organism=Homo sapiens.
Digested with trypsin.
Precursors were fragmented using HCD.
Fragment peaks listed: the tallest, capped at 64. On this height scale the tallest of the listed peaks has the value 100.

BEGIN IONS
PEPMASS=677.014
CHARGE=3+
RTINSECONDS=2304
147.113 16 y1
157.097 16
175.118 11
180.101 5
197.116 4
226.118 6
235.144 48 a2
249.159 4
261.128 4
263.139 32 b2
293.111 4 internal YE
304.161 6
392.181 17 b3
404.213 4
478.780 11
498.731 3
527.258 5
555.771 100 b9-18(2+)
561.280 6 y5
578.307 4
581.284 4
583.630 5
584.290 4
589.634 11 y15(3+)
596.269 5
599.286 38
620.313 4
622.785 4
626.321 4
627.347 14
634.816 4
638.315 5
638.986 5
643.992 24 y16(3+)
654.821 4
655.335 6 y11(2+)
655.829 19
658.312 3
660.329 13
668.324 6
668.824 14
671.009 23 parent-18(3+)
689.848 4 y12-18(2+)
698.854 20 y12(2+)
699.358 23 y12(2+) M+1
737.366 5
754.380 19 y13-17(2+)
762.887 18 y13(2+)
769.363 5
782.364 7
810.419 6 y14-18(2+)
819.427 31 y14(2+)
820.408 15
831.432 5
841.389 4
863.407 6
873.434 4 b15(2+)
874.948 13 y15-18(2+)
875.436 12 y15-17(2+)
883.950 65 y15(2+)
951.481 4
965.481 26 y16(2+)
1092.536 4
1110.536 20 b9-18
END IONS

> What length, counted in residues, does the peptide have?
17 amino acid residues.

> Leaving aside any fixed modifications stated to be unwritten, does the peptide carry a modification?
Negative.

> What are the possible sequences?
VYELQSHDRLQVYGGHK (secure)